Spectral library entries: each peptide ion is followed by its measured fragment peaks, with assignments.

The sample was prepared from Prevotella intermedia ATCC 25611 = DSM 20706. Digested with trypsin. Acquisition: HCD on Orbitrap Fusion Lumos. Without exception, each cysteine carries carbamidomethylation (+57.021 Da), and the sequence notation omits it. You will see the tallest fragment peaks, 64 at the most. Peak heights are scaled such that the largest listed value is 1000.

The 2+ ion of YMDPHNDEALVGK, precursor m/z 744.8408
540.277(1000) y10(2+)
129.102(502) y1-H2O
204.134(456) y2
303.202(266) y3
267.116(259) a2
136.075(242) immonium Y
1073.393(235) b9
491.749(228) y9(2+)
147.112(222) y1
496.742(213)
178.247(200)
410.135(190) b3
1079.551(163) y10
845.434(157) y8
1186.479(146) b10
777.350(142)
178.238(136)
219.112(130)
665.335(126)
242.940(125)
186.123(101) y2-H2O
310.317(100)
290.306(97)
322.829(97)
198.320(93)
130.086(91) y1-NH3
528.872(90)
153.005(90)
193.434(86)
266.069(84)
262.812(84)
156.927(80)
246.162(77)
168.161(75)
154.903(74)
184.280(71)
115.189(58)
121.068(57)
95.307(57)
105.686(52)
105.478(49)
94.101(44)
Chance of being right: 99%